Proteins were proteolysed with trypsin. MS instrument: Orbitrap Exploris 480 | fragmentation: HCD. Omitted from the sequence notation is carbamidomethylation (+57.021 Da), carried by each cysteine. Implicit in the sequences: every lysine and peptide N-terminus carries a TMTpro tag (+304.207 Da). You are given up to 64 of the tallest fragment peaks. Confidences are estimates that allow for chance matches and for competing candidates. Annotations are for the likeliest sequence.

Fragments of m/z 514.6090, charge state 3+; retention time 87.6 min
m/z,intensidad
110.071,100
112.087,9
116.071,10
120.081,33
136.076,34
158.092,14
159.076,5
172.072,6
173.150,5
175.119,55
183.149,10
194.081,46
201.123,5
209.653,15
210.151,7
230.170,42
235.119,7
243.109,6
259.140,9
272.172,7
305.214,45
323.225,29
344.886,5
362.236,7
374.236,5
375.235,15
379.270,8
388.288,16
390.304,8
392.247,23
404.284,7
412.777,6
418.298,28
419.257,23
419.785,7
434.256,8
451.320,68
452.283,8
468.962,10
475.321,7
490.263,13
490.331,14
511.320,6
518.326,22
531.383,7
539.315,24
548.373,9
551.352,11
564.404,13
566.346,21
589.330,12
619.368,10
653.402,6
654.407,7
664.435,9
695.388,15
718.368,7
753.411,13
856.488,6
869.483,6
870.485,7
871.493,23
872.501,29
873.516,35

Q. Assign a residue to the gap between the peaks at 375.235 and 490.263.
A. A gap of 115.028 fits aspartate (D), residue mass 115.027.

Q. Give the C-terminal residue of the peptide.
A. It is arginine (R).

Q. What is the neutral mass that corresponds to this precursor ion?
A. The value is 1540.805 Da, the product of (m/z − 1.00728) and 3.

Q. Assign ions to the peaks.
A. 112.09 immonium R-NH3 | 120.08 immonium F | 158.09 y1-NH3 | 175.12 y1 | 259.14 y2-NH3 | 305.21 tag ion | 375.24 y3 | 392.25 b1 | 490.26 y4 | 511.32 a2 | 539.32 b2 | 589.33 y5 | 718.37 y6 | 753.41 b4

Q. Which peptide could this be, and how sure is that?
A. SFVDAEVDVTR, probability 99%